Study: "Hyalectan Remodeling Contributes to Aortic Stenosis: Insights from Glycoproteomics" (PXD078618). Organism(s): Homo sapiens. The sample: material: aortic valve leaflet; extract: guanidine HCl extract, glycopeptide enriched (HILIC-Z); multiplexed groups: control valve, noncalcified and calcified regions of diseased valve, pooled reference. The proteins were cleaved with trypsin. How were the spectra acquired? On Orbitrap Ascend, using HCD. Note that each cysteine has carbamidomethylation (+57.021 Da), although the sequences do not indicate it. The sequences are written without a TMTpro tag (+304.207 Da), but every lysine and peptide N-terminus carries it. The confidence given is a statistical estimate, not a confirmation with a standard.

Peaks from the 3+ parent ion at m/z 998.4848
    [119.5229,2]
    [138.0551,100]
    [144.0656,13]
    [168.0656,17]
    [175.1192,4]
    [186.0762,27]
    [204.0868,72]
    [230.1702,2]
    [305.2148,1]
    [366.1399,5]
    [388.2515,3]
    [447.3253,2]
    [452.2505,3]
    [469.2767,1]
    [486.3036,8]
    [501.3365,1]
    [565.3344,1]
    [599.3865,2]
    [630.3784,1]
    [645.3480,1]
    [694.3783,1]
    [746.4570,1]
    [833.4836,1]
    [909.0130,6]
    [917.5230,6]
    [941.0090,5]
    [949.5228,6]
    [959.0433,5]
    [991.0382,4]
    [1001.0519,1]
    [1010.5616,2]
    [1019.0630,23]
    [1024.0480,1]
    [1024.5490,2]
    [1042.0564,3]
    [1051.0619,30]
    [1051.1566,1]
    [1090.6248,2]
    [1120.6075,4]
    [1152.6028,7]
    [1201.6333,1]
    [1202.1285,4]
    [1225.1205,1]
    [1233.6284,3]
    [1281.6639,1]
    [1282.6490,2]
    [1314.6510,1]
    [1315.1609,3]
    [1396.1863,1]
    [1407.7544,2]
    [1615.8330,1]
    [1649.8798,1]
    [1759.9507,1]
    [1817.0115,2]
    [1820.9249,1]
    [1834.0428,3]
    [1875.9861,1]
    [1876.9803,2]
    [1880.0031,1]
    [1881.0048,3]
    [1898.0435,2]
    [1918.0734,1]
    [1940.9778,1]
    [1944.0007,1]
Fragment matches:
* 175.1192 = y1
* 486.3036 = y4
* 599.3865 = y5
* 746.4570 = y6
* 833.4836 = y7
* 1090.6248 = y10
* 452.2505 = b1
* 565.3344 = b2
* 694.3783 = b3
* 469.2767 = y4-17
* 501.3365 = b2-64
* 630.3784 = b3-64
* 138.0551 = HexNAc fragment
* 144.0656 = HexNAc fragment
* 168.0656 = HexNAc-2H2O
* 186.0762 = HexNAc-H2O
* 204.0868 = HexNAc
* 366.1399 = HexHexNAc
* 949.5228 = Y0^2
* 1051.0619 = Y1^2
* 1233.6284 = Y3^2
* 1314.6510 = Y4^2
* 1898.0435 = Y0
* 305.2148 = intact tag
* 1315.1609 = Y4^2 isotope
Ranked matches: {"M(ox)IEN(HexNAc3Hex3)GSLSFLPTLR": "90%"}
Molecular formula: C120[13C]7H210N22[15N]2O55S
Calculated monoisotopic mass: 2992.4270 Da
Share of listed intensity explained: 73%
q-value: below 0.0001
From protein: Biglycan (BGN, P21810)
Position in protein: 267-280
Residues the ladder does not order: G5-L7, P11-L13